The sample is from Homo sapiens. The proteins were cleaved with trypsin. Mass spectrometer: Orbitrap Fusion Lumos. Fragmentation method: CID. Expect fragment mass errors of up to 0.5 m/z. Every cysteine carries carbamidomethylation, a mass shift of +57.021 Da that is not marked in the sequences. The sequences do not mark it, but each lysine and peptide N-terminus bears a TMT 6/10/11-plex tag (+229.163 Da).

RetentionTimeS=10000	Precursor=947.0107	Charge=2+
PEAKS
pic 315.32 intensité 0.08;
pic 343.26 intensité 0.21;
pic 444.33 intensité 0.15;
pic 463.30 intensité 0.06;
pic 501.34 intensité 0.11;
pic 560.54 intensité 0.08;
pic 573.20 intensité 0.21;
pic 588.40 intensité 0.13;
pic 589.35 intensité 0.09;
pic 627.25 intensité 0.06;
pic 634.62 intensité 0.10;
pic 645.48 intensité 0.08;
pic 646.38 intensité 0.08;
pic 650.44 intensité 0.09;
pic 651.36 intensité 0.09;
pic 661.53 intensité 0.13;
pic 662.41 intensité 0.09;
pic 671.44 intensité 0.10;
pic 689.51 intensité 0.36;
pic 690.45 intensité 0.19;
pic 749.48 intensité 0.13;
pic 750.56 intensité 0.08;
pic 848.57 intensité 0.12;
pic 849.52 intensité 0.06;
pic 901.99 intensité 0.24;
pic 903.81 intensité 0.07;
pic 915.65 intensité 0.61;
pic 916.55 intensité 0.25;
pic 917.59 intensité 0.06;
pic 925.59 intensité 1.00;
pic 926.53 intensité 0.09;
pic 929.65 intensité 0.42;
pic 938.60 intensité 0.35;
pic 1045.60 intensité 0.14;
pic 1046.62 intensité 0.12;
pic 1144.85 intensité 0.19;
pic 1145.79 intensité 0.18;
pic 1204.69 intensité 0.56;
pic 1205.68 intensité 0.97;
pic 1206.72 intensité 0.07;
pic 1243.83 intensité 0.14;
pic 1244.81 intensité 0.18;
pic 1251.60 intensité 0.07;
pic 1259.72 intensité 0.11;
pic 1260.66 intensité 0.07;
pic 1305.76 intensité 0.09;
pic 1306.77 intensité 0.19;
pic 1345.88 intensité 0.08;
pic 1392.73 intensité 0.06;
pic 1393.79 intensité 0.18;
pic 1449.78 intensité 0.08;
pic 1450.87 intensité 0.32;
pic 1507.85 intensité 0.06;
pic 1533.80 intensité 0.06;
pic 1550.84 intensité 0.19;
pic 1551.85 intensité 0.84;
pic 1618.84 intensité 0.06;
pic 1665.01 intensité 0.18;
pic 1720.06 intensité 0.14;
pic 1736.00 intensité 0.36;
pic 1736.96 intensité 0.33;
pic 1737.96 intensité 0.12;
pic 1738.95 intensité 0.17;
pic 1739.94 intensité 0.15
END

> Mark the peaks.
650.44 = y5; 749.48 = y6 +V; 848.57 = y7 +V; 1204.69 = y10 +PMQ; 1305.76 = y11 +T; 1392.73 = y12 +S; 1449.78 = y13 +G; 1550.84 = y14 +T; 343.26 = b1 +L; 444.33 = b2 +T; 501.34 = b3 +G; 588.40 = b4 +S; 689.51 = b5 +T; 917.59 = b7 +PM; 1045.60 = b8 +Q; 1243.83 = b10 +VV; 1533.80 = y14-NH3; 671.44 = b5-H2O; 315.32 = a1; 661.53 = a5; 690.45 = b5 isotope; 750.56 = y6 isotope; 849.52 = y7 isotope; 1046.62 = b8 isotope

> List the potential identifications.
LTGSTPMQVVTCLTR
Conf.: confident, 99%